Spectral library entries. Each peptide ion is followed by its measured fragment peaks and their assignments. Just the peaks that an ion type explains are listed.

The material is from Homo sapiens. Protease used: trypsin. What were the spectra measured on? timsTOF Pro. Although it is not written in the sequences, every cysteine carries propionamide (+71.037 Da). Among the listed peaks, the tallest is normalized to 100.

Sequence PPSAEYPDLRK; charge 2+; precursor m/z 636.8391
288.120 10 int SAE
353.185 21 b4
416.299 81 y3
482.222 18 b5
514.304 9 y4-NH3
531.320 10 y4
588.308 100 y10++
627.831 17 prec-H2O++
628.381 45 y5
791.435 21 y6
857.374 54 b8
991.516 9 y8
1078.552 29 y9
1175.598 20 y10
Probability correct: 0.99

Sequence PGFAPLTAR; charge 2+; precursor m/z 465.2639
274.155 6 a3
302.153 15 b3
373.186 9 b4
540.311 11 y5-NH3
557.341 80 y5
611.343 4 y6-NH3
628.378 47 y6
684.384 5 b7
775.444 44 y7
832.467 100 y8
Probability correct: 0.99

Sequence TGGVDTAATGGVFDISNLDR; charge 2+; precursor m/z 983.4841
315.169 10 b4
329.142 14 int GGVD
345.177 11 int TAAT
430.197 10 b5
500.254 17 y4-NH3
513.228 27 b6-H2O
517.273 12 y4
531.242 21 b6
584.270 35 b7-H2O
602.279 100 b7
604.305 99 y5
655.305 57 b8-H2O
673.316 70 b8
717.386 13 y6
746.363 13 a9
756.350 35 b9-H2O
774.362 72 b9
826.408 10 y16++
832.415 18 y7
979.481 53 y8
987.467 23 b12
1135.571 14 y10
1136.571 19 y10 13C
1192.586 62 y11
1293.639 76 y12
1364.674 45 y13
1435.704 9 y14
1436.698 10 y14 13C
Probability correct: 0.99

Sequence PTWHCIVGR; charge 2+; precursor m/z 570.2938
331.210 7 y3
367.178 14 b3-H2O
378.206 32 y6++
425.197 12 int TWH
444.295 20 y4
462.730 15 y7-NH3++
463.233 18 y7-NH3++ 13C
471.244 26 y7++
521.769 32 y8++
561.288 7 prec-H2O++
618.341 100 y5
696.291 9 b5
755.397 89 y6
908.460 14 b7
941.474 38 y7
1042.522 25 y8
Probability correct: 0.99

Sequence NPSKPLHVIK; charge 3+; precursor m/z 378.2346
260.199 21 y2
299.134 6 b3
305.205 7 y5++
345.218 8 y6-NH3++
348.206 30 int PLH
350.219 36 int LHV
353.735 26 y6++
359.266 12 y3
417.779 13 y7++
447.271 65 int PLHV
496.329 18 y4
560.354 30 int PLHVI
609.409 12 y5
706.460 100 y6
Probability correct: 0.99